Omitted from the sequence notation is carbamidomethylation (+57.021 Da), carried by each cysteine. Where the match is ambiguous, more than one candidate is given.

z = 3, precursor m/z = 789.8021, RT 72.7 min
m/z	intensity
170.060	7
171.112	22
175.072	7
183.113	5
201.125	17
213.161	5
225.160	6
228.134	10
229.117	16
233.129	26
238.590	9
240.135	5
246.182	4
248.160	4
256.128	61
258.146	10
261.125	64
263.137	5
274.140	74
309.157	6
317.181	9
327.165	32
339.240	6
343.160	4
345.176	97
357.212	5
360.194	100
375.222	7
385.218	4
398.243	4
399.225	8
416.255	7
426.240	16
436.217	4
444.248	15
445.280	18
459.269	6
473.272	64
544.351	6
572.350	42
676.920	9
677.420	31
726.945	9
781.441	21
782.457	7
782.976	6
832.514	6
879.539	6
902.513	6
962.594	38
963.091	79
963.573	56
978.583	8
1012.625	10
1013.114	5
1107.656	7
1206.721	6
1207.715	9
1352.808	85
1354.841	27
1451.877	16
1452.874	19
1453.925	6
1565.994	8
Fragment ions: 175.072 is b2, 240.135 is int(SVA-H2O), 246.182 is y2, 256.128 is b3-H2O, 258.146 is int(SVA), 274.140 is b3, 317.181 is a4, 327.165 is b4-H2O, 339.240 is int(PLK), 345.176 is b4, 357.212 is y3-H2O, 360.194 is int(VPY), 375.222 is y3, 426.240 is b5-H2O, 444.248 is b5, 473.272 is int(PYVI), 676.920 is y12^2, 677.420 is b13^2, 782.976 is y14^2, 832.514 is y15^2, 962.594 is y17^2, 963.091 is y17^2 M+1, 1207.715 is b12-H2O, 1352.808 is y12, 1451.877 is y13, 1452.874 is y13 M+1
Likeliest peptide: SSVAVPYVIVPLKIGLQEVEVK, probability 0.99
Precursor error: +0.8 ppm | Protein: Complement C3 (C3, P01026) | Organism: Rattus norvegicus | Order not shown by the fragments: P6-Y7, P11-K13, I14-V19, V21-K22

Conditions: Sampled organism(s): Rattus norvegicus. Conditions of this sample: treatment: vehicle (DMSO); dose: 0 µM (1% DMSO); time: 24 h. Peptides were generated by digestion with trypsin. The peptides were measured on Q Exactive.